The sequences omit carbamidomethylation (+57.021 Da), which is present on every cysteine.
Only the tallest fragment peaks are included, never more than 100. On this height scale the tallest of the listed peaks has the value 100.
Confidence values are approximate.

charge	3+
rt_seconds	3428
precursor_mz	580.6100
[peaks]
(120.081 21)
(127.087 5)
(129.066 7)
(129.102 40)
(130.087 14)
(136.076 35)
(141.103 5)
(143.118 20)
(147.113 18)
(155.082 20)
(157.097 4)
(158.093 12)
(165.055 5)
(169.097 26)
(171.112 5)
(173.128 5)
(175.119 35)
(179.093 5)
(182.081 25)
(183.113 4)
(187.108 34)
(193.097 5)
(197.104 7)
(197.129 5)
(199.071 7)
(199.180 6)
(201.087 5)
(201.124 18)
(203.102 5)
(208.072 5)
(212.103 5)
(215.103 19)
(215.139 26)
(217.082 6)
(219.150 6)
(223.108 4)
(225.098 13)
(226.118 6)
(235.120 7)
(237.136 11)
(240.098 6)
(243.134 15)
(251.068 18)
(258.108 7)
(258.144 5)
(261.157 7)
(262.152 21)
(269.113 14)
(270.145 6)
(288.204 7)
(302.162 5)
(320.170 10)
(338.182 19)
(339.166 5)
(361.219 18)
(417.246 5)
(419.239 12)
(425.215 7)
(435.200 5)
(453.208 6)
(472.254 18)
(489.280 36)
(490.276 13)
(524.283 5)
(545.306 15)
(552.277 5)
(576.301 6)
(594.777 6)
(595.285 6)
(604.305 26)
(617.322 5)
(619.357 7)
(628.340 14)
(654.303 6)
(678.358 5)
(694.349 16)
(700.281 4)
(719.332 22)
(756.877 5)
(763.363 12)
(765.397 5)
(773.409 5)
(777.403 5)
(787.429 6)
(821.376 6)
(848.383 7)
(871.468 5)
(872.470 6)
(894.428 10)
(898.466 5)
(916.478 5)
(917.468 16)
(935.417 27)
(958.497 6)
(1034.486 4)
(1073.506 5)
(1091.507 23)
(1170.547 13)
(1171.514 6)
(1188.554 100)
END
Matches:
- VDLSHPGVSEDDQVSR (secure)
Modified residues: none
Precursor error: -2.3 ppm
Backbone bonds with an ion: 12 of 15
Organism: Homo sapiens
Neutral mass: 1738.808 Da
Fragment ions: y11 (1188.554), y4 (489.280), y1 (175.119), a2 (187.108), y8 (935.417), y5 (604.305), y10 (1091.507), y6 (719.332), y2 (262.152), b2 (215.103), int(LSH) (338.182), y3 (361.219), y4-NH3 (472.254), y11-H2O (1170.547), y14²⁺ (763.363), y1-NH3 (158.093), int(LSH-H2O) (320.170), y7 (848.383), y12-H2O²⁺ (654.303), y11-NH3 (1171.514), int(DLSH) (453.208), y11²⁺ (594.777), b5 (552.277), a5 (524.283), y10-H2O (1073.506), y9 (1034.486)

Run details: The sample derives from Homo sapiens. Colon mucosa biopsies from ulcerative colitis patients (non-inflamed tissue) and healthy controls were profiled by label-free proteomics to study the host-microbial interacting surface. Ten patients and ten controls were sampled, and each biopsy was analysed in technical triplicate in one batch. Recorded for this sample: material: colon mucosa biopsy (sigmoid); clinical group: ulcerative colitis (non-inflamed tissue); method: nanoLC C18, Q Exactive Plus, positive DDA, label-free. The fragmentation method was HCD.